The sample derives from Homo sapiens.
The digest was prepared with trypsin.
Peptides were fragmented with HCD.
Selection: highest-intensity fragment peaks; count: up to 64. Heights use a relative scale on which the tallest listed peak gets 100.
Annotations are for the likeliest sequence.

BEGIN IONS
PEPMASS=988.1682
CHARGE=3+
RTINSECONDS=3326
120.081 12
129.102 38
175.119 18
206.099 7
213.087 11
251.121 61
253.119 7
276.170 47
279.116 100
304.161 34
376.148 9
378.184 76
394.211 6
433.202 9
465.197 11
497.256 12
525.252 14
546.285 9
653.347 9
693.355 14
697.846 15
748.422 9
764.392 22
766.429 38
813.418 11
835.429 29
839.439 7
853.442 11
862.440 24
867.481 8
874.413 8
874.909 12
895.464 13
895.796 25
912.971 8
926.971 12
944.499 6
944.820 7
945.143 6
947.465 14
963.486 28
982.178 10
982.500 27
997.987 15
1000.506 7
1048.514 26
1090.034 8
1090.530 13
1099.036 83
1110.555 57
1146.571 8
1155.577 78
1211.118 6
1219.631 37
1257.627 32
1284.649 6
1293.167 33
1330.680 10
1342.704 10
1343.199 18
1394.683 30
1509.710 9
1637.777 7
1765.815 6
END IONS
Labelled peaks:
y(1): 175.119
y(2): 304.161
y(3): 433.202
y(4): 546.285
y(5): 693.355
y(6): 764.392
y(7): 835.429
y(8): 963.486
y(9): 1110.555
y(10): 1257.627
y(11): 1394.683
y(11)(2+): 697.846
y(12): 1509.710
y(13): 1637.777
y(14): 1765.815
y(15)(2+): 947.465
y(16)(2+): 997.987
y(17)(2+): 1048.514
y(18)(2+): 1099.036
y(19)(2+): 1155.577
y(20)(2+): 1219.631
y(21)(2+): 1293.167
y(21)(3+): 862.440
y(22)(2+): 1342.704
y(22)(3+): 895.464
b(2): 279.116
b(3): 378.184
b(4): 525.252
b(5): 653.347
b(6): 766.429
b(7): 867.481
b(14)(2+): 853.442
b(15)(2+): 926.971
b(16)(2+): 1000.506
y(14)-H2O(2+): 874.413
y(14)-NH3(2+): 874.909
y(18)-H2O(2+): 1090.034
y(18)-NH3(2+): 1090.530
y(19)-H2O(2+): 1146.571
y(20)-NH3(2+): 1211.118
y(21)-NH3(2+): 1284.649
b(6)-H2O: 748.422
a(2): 251.121
a(4): 497.256
prec-NH3(3+): 982.500
int. FK: 276.170
int. FVF: 394.211
F immonium: 120.081
y(22)(3+) M+1: 895.796
y(22)(2+) M+1: 1343.199
Peptide call: MFVFKITTTKQQDHFFQAAFLEER
How sure: 0.99
Mods: none
Molecular formula: C138H204N34O37S
Calculated mass: 2961.4847 Da
Intensity explained: 89%
Bonds covered: 22 of 23